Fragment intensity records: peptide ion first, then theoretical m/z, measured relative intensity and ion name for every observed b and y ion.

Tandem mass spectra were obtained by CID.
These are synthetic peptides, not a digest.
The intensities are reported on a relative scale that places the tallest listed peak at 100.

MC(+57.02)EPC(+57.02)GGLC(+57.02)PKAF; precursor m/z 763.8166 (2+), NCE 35
237.123 (1) [y2]; 292.078 (13) [b2]; 365.218 (4) [y3]; 368.197 (1) [y6++]; 421.121 (27) [b3]
425.218 (1) [y8++]; 462.271 (38) [y4]; 505.233 (1) [y9++]; 518.174 (1) [b4]; 553.760 (10) [y10++]
618.281 (4) [y11++]; 622.302 (24) [y5]; 678.204 (6) [b5]; 681.277 (29) [b12++]; 698.296 (18) [y12++]
735.226 (8) [b6]; 735.386 (8) [y6]; 792.247 (8) [b7]; 792.407 (8) [y7]; 849.429 (10) [y8]
905.331 (21) [b8]; 1009.459 (3) [y9]; 1065.362 (52) [b9]; 1106.512 (100) [y10]; 1162.415 (1) [b10]
1235.555 (25) [y11]; 1290.510 (1) [b11]; 1361.547 (1) [b12]; 1395.585 (1) [y12]

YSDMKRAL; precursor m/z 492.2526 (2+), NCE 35
203.139 (2) [y2]; 244.171 (1) [y4++]; 251.103 (13) [b2]; 309.691 (34) [y5++]; 313.136 (1) [b5++]
359.240 (29) [y3]; 366.130 (32) [b3]; 367.205 (71) [y6++]; 391.187 (6) [b6++]; 410.721 (100) [y7++]
426.705 (20) [b7++]; 487.335 (24) [y4]; 497.170 (1) [b4]; 618.376 (57) [y5]; 625.265 (1) [b5]
733.403 (52) [y6]; 781.366 (2) [b6]; 820.435 (15) [y7]; 852.403 (1) [b7]

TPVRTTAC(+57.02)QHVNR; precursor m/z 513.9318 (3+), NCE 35
175.119 (5) [y1]; 199.108 (2) [b2]; 263.148 (13) [y4++]; 278.166 (1) [b5++]; 289.162 (15) [y2]
298.176 (1) [b3]; 327.178 (2) [y5++]; 328.690 (2) [b6++]; 364.208 (3) [b7++]; 388.230 (35) [y3]
407.193 (10) [y6++]; 442.711 (4) [y7++]; 444.224 (4) [b8++]; 454.277 (5) [b4]; 493.235 (26) [y8++]
508.253 (100) [b9++]; 525.289 (42) [y4]; 543.759 (3) [y9++]; 555.325 (1) [b5]; 576.783 (27) [b10++]
621.810 (9) [y10++]; 626.317 (16) [b11++]; 653.348 (15) [y5]; 656.373 (4) [b6]; 671.344 (28) [y11++]
683.338 (13) [b12++]; 719.870 (23) [y12++]; 727.410 (14) [b7]; 813.378 (6) [y6]; 884.416 (2) [y7]
887.440 (5) [b8]; 985.463 (1) [y8]; 1015.499 (10) [b9]; 1086.511 (1) [y9]; 1152.558 (1) [b10]

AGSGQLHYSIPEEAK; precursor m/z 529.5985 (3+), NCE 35
216.098 (2) [b3]; 218.150 (9) [y2]; 273.119 (1) [b4]; 287.148 (41) [y5++]; 326.164 (1) [b7++]
343.690 (1) [y6++]; 347.193 (1) [y3]; 387.206 (1) [y7++]; 401.178 (1) [b5]; 407.696 (1) [b8++]
451.212 (2) [b9++]; 468.737 (4) [y8++]; 476.235 (5) [y4]; 507.754 (25) [b10++]; 537.267 (4) [y9++]
556.280 (1) [b11++]; 573.288 (100) [y5]; 593.809 (13) [y10++]; 620.801 (1) [b12++]; 651.321 (2) [b7]
657.838 (8) [y11++]; 685.323 (7) [b13++]; 686.349 (35) [y12++]; 686.372 (35) [y6]; 720.841 (5) [b14++]
729.865 (69) [y13++]; 758.376 (46) [y14++]; 773.404 (5) [y7]; 814.384 (1) [b8]; 901.416 (3) [b9]
936.467 (2) [y8]; 1014.500 (7) [b10]; 1186.610 (1) [y10]

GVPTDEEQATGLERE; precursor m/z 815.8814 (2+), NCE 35
254.150 (1) [b3]; 304.162 (1) [y2]; 355.198 (1) [b4]; 388.201 (1) [y7++]; 433.204 (2) [y3]
452.230 (1) [y8++]; 470.225 (1) [b5]; 546.288 (1) [y4]; 581.273 (1) [y10++]; 599.267 (1) [b6]
603.310 (4) [y5]; 638.786 (1) [y11++]; 689.310 (1) [y12++]; 704.357 (3) [y6]; 737.836 (100) [y13++]
742.355 (2) [b14++]; 775.394 (2) [y7]; 787.371 (1) [y14++]; 856.368 (1) [b8]; 903.453 (2) [y8]
927.405 (1) [b9]; 1028.453 (2) [b10]; 1032.496 (2) [y9]; 1085.475 (1) [b11]; 1161.538 (2) [y10]
1198.559 (1) [b12]; 1276.565 (2) [y11]; 1327.601 (1) [b13]; 1377.613 (1) [y12]; 1474.666 (1) [y13]
1483.702 (1) [b14]

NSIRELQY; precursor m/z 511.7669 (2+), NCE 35
182.081 (24) [y1]; 202.082 (7) [b2]; 300.659 (1) [b5++]; 310.140 (16) [y2]; 315.166 (12) [b3]
357.201 (6) [b6++]; 411.229 (1) [y6++]; 421.230 (100) [b7++]; 423.224 (3) [y3]; 454.745 (5) [y7++]
471.267 (7) [b4]; 552.266 (4) [y4]; 600.310 (4) [b5]; 708.367 (23) [y5]; 713.394 (38) [b6]
821.452 (15) [y6]; 841.453 (62) [b7]; 908.484 (1) [y7]